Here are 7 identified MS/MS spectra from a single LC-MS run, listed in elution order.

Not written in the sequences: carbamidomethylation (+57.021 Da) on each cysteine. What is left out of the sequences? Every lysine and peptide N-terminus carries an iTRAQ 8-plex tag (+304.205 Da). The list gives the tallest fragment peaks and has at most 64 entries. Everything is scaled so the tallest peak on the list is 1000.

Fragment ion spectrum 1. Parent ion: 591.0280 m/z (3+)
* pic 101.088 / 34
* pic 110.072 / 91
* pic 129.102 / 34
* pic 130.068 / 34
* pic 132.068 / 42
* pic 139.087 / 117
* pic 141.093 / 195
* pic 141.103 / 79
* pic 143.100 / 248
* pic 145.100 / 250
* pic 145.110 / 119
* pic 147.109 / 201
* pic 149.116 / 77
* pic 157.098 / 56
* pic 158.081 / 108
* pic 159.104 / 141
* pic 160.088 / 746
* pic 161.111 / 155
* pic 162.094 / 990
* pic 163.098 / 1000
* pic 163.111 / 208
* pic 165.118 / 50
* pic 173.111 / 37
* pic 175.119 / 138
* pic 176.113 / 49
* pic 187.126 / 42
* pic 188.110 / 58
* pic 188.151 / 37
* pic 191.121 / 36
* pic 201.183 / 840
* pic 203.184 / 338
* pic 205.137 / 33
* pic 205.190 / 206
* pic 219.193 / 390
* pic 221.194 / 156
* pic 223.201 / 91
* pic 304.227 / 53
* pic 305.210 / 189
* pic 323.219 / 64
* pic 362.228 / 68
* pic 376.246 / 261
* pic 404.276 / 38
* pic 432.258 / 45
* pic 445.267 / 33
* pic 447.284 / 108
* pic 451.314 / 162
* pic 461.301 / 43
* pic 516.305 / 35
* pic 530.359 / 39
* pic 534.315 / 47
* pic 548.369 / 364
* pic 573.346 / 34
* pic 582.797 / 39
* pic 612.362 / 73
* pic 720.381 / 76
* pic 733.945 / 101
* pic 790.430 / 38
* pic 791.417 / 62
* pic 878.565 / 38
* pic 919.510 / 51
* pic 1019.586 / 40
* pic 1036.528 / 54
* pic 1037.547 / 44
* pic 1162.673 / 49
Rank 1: AASGEAKPK [0.90]
Calculated mass: 1770.0768 Da
Peak identities: {"y2": 548.37, "b1": 376.25, "whole tag": 305.21, "y1": 451.31, "b2": 447.28, "b5": 720.38, "b7++": 612.36, "b6": 791.42, "b3": 534.32, "y2-H2O": 530.36, "b3-H2O": 516.31}

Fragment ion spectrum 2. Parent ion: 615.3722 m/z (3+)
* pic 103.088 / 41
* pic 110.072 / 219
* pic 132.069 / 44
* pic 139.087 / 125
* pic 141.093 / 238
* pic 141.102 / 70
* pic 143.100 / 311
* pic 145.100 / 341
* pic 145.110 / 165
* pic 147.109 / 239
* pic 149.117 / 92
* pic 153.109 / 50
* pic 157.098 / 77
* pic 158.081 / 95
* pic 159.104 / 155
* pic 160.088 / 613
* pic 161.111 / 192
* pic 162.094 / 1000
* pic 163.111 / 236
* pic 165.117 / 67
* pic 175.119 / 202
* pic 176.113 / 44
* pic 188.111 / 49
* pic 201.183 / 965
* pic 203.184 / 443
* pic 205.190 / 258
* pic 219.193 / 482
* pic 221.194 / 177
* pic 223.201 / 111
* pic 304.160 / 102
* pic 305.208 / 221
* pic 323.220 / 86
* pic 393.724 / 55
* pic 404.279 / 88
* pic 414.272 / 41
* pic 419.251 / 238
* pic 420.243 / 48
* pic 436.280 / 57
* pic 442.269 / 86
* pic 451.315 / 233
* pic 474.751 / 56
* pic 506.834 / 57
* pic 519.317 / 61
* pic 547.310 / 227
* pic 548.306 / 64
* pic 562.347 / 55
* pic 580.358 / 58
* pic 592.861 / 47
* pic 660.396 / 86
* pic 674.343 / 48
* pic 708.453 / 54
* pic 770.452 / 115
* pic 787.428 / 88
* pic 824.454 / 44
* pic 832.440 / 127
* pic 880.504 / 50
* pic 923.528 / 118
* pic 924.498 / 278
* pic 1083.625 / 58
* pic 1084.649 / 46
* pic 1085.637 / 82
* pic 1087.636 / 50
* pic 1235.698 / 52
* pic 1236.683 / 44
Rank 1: NQIGDKEK [0.90]
Calculated mass: 1843.0931 Da
From protein: Endoplasmic reticulum chaperone BiP (HSPA5, P11021)
Peak identities: {"b1": 419.25, "y1": 451.32, "b2": 547.31, "whole tag": 305.21, "b5": 832.44, "b3": 660.40, "a2": 519.32, "y2": 580.36, "y3++": 506.83, "y2-H2O": 562.35, "y5++": 592.86}

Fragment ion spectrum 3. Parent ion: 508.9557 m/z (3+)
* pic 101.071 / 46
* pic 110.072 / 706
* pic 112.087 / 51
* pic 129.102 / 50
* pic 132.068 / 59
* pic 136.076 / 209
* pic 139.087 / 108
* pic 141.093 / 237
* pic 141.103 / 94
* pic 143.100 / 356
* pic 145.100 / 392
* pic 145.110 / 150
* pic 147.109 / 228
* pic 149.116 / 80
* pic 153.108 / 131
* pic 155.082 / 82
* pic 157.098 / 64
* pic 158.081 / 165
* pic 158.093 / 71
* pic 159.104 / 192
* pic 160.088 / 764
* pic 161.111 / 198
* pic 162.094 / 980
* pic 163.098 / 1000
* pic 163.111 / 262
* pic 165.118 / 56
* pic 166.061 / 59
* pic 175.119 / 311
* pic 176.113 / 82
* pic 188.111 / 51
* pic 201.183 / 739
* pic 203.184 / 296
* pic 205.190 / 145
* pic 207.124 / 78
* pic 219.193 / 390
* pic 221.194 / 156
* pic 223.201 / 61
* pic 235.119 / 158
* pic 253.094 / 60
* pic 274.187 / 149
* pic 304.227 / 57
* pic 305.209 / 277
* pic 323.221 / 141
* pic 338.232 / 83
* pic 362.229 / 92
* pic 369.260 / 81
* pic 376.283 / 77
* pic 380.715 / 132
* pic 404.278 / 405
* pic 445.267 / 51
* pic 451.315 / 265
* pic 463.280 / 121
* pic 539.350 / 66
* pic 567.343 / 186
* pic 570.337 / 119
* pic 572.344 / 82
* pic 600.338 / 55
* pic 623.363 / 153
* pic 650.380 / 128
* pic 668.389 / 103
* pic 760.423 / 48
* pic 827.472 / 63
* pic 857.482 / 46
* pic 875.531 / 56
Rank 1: VYTPHDGK [0.99]
Calculated mass: 1523.8558 Da
From protein: Spectrin beta chain, erythrocytic (SPTB, P11277)
Peak identities: {"imm H": 110.07, "b1": 404.28, "whole tag": 305.21, "y1": 451.32, "imm Y": 136.08, "b2": 567.34, "y3": 623.36, "y4++": 380.72, "b3-H2O": 650.38, "b3": 668.39, "a1": 376.28, "a2": 539.35, "y4": 760.42, "y5": 857.48}

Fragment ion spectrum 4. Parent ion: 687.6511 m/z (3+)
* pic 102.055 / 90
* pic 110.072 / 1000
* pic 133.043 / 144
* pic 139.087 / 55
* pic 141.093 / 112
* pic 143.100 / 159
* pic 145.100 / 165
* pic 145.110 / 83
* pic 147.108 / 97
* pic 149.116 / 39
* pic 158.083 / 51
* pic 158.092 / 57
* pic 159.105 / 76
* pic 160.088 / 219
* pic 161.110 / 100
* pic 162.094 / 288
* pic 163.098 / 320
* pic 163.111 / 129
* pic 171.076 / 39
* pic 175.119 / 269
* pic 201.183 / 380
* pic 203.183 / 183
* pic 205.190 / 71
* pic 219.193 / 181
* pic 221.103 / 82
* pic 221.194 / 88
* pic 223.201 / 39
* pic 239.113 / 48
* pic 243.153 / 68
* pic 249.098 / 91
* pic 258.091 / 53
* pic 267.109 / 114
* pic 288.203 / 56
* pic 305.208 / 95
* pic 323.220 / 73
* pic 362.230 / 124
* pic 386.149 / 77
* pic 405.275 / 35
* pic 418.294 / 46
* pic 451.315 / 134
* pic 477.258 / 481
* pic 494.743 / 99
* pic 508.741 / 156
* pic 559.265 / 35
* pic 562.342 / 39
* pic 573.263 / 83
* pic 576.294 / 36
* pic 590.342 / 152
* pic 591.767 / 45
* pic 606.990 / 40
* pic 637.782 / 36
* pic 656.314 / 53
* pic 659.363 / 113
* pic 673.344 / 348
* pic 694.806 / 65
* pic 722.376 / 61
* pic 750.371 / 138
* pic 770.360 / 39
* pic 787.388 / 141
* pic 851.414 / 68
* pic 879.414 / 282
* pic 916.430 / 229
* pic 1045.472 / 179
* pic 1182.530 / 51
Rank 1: GDLCEHEENPCQLR [0.99]
Calculated mass: 2059.9358 Da
From protein: Basement membrane-specific heparan sulfate proteoglycan core protein (HSPG2, P98160)
Peak identities: {"imm H": 110.07, "b2": 477.26, "y5": 673.34, "b5": 879.41, "y1": 175.12, "y7": 916.43, "y8": 1045.47, "b6++": 508.74, "b3": 590.34, "imm C(cam)": 133.04, "y6": 787.39, "b4": 750.37, "b1": 362.23, "EH internal": 267.11, "EH-H2O internal": 249.10, "imm E": 102.06, "b7++": 573.26, "PCQ internal": 386.15, "b9++": 694.81, "a4": 722.38, "y1-NH3": 158.09, "y2": 288.20, "y5-NH3": 656.31, "PC internal": 258.09, "y9": 1182.53, "EH-CO internal": 239.11, "y9++": 591.77, "y6-NH3": 770.36, "b8++": 637.78, "y4": 576.29, "y4-NH3": 559.27}

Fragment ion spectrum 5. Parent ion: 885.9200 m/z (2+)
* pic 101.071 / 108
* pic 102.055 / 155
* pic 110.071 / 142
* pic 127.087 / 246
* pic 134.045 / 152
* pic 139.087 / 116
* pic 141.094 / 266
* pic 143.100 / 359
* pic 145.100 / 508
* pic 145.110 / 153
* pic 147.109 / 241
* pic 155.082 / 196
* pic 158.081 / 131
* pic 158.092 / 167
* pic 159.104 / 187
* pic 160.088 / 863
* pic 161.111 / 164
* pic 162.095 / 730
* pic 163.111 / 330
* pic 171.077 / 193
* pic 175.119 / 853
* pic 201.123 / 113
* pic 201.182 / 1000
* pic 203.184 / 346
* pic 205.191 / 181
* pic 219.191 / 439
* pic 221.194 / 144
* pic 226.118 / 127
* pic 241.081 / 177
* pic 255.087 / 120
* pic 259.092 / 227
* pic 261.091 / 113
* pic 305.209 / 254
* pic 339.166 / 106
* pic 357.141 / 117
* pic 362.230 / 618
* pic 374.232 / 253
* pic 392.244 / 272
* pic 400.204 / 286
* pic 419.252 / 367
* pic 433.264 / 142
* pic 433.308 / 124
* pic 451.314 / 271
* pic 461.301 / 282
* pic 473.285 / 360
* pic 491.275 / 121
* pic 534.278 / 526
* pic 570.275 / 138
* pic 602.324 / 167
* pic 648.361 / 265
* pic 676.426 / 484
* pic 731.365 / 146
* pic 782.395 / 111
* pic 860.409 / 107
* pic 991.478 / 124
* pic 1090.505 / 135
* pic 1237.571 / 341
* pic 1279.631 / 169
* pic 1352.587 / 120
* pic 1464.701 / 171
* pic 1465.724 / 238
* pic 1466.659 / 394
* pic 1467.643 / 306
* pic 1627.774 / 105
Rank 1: NDFTEEEEAQVR [0.99]
Calculated mass: 1769.8375 Da
From protein: S-phase kinase-associated protein 1 (SKP1, P63208)
Peak identities: {"y1": 175.12, "b2": 534.28, "b1": 419.25, "y4": 473.29, "y10": 1237.57, "y1-NH3": 158.09, "y5": 602.32, "imm E": 102.06, "y6": 731.37, "y9": 1090.51, "y11": 1352.59, "b4": 782.40, "imm Q": 101.07, "y7": 860.41}

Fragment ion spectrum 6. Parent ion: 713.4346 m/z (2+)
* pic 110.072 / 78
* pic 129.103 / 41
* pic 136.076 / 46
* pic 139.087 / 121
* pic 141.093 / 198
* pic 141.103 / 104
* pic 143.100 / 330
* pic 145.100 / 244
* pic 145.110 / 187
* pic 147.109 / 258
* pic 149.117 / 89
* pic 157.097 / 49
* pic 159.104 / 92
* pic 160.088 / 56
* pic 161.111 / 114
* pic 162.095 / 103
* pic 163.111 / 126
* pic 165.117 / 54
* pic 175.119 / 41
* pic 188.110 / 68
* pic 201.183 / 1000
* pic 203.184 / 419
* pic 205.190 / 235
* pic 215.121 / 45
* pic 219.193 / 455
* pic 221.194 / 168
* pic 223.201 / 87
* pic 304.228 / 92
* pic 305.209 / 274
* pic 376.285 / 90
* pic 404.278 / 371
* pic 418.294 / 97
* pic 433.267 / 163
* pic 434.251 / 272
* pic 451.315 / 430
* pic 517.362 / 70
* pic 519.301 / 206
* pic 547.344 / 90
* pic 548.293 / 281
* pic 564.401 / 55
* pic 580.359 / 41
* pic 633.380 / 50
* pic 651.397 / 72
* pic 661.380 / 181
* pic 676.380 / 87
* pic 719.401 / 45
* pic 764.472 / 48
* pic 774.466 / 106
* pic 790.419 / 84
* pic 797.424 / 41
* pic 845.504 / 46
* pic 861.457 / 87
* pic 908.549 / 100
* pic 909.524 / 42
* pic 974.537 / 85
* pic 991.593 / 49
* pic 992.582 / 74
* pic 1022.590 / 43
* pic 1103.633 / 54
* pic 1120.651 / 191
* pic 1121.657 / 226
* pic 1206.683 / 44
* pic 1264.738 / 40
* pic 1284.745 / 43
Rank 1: QDLLAEK picked at isotope +1 [0.85]
Calculated mass: 1423.8496 Da
Peak identities: {"y1": 451.32, "b2": 548.29, "whole tag": 305.21, "b3": 661.38, "b1": 433.27, "b4": 774.47, "b6": 974.54, "y6": 992.58, "y3": 651.40, "a3": 633.38, "y4": 764.47, "b5": 845.50, "y2": 580.36}

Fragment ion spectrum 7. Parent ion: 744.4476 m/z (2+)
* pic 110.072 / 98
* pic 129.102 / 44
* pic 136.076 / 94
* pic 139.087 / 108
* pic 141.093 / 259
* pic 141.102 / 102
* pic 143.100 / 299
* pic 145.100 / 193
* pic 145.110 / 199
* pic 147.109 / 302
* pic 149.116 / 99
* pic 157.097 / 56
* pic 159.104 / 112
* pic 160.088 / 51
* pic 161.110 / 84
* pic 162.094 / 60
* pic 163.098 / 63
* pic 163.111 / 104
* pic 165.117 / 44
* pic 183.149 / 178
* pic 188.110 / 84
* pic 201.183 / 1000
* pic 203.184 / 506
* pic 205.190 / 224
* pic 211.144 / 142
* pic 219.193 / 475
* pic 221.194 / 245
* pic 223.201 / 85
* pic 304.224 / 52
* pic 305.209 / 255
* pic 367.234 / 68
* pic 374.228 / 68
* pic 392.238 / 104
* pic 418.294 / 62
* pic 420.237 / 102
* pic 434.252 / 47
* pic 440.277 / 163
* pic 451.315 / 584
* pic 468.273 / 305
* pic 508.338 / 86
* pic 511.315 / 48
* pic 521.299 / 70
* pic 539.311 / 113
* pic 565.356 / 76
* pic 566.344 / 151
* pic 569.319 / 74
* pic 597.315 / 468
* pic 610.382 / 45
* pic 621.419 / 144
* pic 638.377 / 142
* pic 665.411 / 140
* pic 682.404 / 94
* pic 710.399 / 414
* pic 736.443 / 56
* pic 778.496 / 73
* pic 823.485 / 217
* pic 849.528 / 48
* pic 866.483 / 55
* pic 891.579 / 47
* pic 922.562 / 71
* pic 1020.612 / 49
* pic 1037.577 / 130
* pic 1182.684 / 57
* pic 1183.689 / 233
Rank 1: YELIVDK [0.99]
Calculated mass: 1486.8857 Da
From protein: Laminin subunit alpha-4 (LAMA4, Q16363)
Peak identities: {"y1": 451.32, "b2": 597.32, "b3": 710.40, "b1": 468.27, "whole tag": 305.21, "b4": 823.49, "a1": 440.28, "y2": 566.34, "y3": 665.41, "b6": 1037.58, "imm Y": 136.08, "a3": 682.40, "a2": 569.32, "y4": 778.50, "b5": 922.56, "y6": 1020.61, "y5": 891.58}

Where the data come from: The sample under study is from Homo sapiens. Experimental condition: material: uterosacral ligament connective tissue. The digesting enzyme was trypsin. Mass spectrometer used: Q Exactive.